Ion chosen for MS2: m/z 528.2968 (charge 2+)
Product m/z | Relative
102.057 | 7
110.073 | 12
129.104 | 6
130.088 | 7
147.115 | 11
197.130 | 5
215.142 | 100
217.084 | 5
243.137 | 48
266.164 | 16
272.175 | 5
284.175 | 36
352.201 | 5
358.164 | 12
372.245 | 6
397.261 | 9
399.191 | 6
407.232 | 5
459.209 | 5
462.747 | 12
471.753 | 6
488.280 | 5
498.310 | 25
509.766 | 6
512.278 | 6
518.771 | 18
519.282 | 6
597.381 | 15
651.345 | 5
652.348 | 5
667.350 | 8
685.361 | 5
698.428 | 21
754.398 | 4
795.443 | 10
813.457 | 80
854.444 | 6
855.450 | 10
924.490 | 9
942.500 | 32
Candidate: LEDTVTLHK (prob. 99%)
Matched intensity: 83% | Backbone bonds with an ion: 8 of 8 | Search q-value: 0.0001 | Neutral mass: 1054.579 Da
Fragment annotation:
m/z 215.142: a2
m/z 813.457: y7
m/z 243.137: b2
m/z 284.175: y2
m/z 942.500: y8
m/z 498.310: y4
m/z 698.428: y6
m/z 266.164: y2-H2O
m/z 597.381: y5
m/z 110.073: imm. H
m/z 358.164: b3
m/z 462.747: y8-H2O 2+
m/z 147.115: y1
m/z 795.443: y7-H2O
m/z 397.261: y3
m/z 924.490: y8-H2O
m/z 130.088: y1-NH3
m/z 102.057: imm. E
m/z 471.753: y8 2+
m/z 129.104: y1-H2O
m/z 352.201: int TLH
m/z 459.209: b4
m/z 217.084: int DT
m/z 407.232: y7 2+

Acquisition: The sample: material: bacterial cells; medium: meat simulation medium; time: exponential growth phase. Proteolysis: trypsin. Measured on Q Exactive HF-X (HCD).